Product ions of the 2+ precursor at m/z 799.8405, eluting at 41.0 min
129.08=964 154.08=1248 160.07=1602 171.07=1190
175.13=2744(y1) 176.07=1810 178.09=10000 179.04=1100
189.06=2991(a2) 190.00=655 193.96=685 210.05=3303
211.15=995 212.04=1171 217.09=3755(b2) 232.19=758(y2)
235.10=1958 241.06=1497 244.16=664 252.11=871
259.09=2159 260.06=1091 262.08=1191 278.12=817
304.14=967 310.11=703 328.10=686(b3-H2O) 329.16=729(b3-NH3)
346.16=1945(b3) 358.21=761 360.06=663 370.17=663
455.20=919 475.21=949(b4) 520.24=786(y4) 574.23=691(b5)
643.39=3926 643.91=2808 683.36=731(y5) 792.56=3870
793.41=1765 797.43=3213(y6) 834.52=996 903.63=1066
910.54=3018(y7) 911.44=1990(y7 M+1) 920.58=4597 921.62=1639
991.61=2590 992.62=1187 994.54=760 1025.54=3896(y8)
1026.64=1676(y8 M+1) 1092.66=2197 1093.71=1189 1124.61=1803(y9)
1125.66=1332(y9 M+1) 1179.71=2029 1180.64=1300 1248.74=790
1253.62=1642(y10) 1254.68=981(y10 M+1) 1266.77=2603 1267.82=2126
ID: SEEEVDINYC[Carbamidomethyl]QGR
Reliability: very strong
Modified residues: carbamidomethylation on C10 | Molecular formula: C64H99N19O27S | Calculated mass: 1597.6679 Da | Intensity explained: 32% | Bonds covered: 10 of 12 | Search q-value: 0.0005 | Observed mass: 1597.666 Da | Order taken from the database: S1-E2, C10-Q11

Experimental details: Protease for the digest: trypsin. Fragmentation type: HCD. Low-resolution MS/MS; allow 0.5 m/z on fragment masses.